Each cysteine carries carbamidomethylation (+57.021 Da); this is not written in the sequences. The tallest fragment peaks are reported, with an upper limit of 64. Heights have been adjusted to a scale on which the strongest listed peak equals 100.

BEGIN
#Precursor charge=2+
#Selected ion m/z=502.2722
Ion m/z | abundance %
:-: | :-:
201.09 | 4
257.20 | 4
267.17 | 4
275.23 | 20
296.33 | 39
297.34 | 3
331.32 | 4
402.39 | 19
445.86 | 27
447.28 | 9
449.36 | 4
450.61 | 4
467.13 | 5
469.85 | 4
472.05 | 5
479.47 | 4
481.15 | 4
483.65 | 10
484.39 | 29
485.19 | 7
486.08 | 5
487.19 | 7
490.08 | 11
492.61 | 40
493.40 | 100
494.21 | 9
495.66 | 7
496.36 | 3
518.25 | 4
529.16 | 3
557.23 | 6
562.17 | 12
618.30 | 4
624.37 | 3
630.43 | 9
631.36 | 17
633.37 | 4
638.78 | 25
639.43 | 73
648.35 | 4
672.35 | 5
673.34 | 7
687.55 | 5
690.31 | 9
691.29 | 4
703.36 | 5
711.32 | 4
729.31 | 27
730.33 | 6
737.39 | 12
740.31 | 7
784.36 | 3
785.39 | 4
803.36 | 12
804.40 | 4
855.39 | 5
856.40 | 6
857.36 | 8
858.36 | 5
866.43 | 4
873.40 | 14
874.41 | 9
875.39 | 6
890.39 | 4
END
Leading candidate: LSLQDGDKK [99%]
Modifications: none
Bond coverage: 7 of 8
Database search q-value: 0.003
Observed mass: 1002.530 Da
Stretches of unproven order: G6-D7
Peak labels: [(201.09, "b2"), (257.20, "y2-18"), (275.23, "y2"), (402.39, "y7^2+"), (445.86, "y8^2+"), (447.28, "y4"), (493.40, "prec-18^2+"), (557.23, "b5"), (562.17, "y5"), (672.35, "y6-18"), (673.34, "y6-17"), (690.31, "y6"), (691.29, "y6 isotope"), (711.32, "b7-18"), (729.31, "b7"), (730.33, "b7 isotope"), (785.39, "y7-18"), (803.36, "y7"), (804.40, "y7 isotope"), (857.36, "b8"), (858.36, "b8 isotope"), (873.40, "y8-17"), (874.41, "y8-17 isotope"), (890.39, "y8")]

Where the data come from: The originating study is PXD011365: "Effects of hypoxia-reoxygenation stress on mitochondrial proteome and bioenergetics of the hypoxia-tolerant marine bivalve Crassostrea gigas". The sample originates from Magallana gigas. Sample conditions: material: gill mitochondria; extract: phosphoprotein-enriched mitochondrial proteins. The proteins had been digested by trypsin. Fragment masses are of low resolution, good to about 0.5 m/z.